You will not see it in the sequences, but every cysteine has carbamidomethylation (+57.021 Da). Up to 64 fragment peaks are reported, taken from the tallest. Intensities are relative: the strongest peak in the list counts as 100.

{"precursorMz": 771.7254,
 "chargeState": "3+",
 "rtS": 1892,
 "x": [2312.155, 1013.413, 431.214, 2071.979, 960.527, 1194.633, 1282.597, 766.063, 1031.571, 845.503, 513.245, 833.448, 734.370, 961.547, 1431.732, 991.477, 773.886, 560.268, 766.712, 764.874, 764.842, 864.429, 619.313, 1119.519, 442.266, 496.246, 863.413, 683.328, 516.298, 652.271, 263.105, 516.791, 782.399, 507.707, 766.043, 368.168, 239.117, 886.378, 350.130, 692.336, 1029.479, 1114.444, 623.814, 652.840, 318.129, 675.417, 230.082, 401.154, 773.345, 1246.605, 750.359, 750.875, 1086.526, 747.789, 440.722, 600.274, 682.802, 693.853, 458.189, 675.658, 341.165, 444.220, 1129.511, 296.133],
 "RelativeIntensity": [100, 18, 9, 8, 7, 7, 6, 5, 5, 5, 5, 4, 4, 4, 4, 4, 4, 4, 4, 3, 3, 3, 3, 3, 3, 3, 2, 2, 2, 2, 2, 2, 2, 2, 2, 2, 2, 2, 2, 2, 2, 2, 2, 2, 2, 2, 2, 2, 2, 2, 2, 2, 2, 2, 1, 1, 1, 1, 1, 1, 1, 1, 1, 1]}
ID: KLAEEYEQQYADGLITKGEK
Confidence: 0.90
Not ruled out: none
Modifications: none
Monoisotopic mass: 2312.1536 Da
Mass error: +0.3 ppm
Bonds covered: 9 of 19
From protein: DNA-directed RNA polymerase subunit beta' (rpoC, Q9AAU1)
Protein positions: 659-678
Taxon: Caulobacter vibrioides
Observed mass: 2312.154 Da
Annotation: 442.266 -> b4+, 496.246 -> b8++, 516.298 -> y10++, 560.268 -> b9++, 652.840 -> y12-H2O++, 734.370 -> b6+, 766.043 -> parent-NH3+++, 845.503 -> y8+, 863.413 -> b7+, 960.527 -> y9+, 991.477 -> b8+, 1031.571 -> y10+, 1119.519 -> b9+, 1194.633 -> y11+, 1282.597 -> b10+, 2071.979 -> y18+

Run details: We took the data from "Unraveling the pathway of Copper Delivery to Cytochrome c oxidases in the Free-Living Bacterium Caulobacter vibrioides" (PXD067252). Sample organism: Caulobacter vibrioides NA1000. Conditions of this sample: strain: NA1000; material: whole cells. Proteins were digested with trypsin. The spectra were recorded on timsTOF Pro.